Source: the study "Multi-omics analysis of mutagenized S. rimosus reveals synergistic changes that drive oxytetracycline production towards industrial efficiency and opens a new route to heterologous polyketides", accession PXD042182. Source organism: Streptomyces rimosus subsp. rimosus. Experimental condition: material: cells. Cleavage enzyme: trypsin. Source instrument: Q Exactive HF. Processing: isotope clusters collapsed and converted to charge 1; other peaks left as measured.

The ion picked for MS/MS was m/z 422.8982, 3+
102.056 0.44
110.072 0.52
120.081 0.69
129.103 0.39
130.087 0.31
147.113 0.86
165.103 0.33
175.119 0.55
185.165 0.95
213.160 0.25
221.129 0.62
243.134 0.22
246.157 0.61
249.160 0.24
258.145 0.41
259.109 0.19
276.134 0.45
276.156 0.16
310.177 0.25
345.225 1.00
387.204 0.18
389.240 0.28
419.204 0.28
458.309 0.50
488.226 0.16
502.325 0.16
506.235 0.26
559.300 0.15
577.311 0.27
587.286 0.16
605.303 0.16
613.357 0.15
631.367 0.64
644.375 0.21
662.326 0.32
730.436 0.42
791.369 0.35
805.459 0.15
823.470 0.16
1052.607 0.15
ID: EGIHSVGELVAR
Confidence: highly likely
Modifications: none
Calculated mass: 1265.6728 Da
Matched intensity: 36%
Backbone bonds with an ion: 5 of 11
From protein: DNA-directed RNA polymerase subunit alpha (rpoA, A0ABY3Z5Y0)
Residues: 267-278
Observed mass: 1265.673 Da
Residues the ladder does not order: E1-V6, G7-E8
Peak assignments:
- 175.119: y1
- 246.157: y2
- 345.225: y3
- 458.309: y4
- 644.375: y6
- 419.204: b4-H2O
- 506.235: b5-H2O
- 605.303: b6-H2O
- 662.326: b7-H2O
- 791.369: b8-H2O
- 102.056: a1
- 110.072: immonium H